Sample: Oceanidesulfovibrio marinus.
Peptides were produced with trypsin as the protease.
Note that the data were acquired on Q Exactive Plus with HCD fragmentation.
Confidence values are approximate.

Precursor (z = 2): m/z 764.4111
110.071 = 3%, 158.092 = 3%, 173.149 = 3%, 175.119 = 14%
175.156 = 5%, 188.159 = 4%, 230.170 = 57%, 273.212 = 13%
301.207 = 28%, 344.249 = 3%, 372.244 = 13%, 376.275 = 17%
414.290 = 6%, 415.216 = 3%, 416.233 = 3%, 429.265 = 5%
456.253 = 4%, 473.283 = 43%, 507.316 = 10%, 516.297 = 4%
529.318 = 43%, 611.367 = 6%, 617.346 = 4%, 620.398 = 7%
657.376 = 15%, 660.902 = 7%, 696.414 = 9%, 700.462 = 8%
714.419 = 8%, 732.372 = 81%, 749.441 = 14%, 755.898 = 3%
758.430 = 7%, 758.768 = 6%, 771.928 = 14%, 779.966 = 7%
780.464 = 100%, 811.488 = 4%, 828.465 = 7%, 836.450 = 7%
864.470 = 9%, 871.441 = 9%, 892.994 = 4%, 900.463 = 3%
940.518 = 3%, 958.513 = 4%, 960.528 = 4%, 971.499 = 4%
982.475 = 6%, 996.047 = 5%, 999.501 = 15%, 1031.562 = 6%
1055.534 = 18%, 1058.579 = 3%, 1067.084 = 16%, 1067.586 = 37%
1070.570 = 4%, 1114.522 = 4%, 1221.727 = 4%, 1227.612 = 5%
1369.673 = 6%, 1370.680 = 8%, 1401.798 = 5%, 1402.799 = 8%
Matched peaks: 158.09: y(1)-NH3; 175.12: y(1); 230.17: cleaved tag; 273.21: a(1); 301.21: b(1); 414.29: b(2); 456.25: y(4)-NH3; 473.28: y(4); 529.32: b(3); 657.38: b(4); 755.90: precursor-NH3^2; 871.44: y(7); 982.48: y(8)-NH3; 999.50: y(8); 1055.53: b(7); 1114.52: y(9); 1227.61: y(10)
Candidate: [TMT6plex]-ALDQPWDQGLR 0.99
Chemical formula: C65[13C]4H107N18[15N]O20; Explained intensity: 36%; Bond coverage: 6 of 10; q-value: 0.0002; Precursor neutral mass: 1526.808 Da
Probable second peptide in the scan: [TMT6plex]-AAGSTDPAAVK[TMT6plex]DEIMK[TMT6plex] (3+, m/z 764.44): 372.24: b(2); 376.28: y(1); 429.27: b(3); 507.32: y(2); 516.30: b(4); 617.35: b(5); 620.40: y(3); 732.37: b(6); 749.44: y(4); 864.47: y(5); 900.46: b(8); 971.50: b(9); 1070.57: b(10); 1221.73: y(6)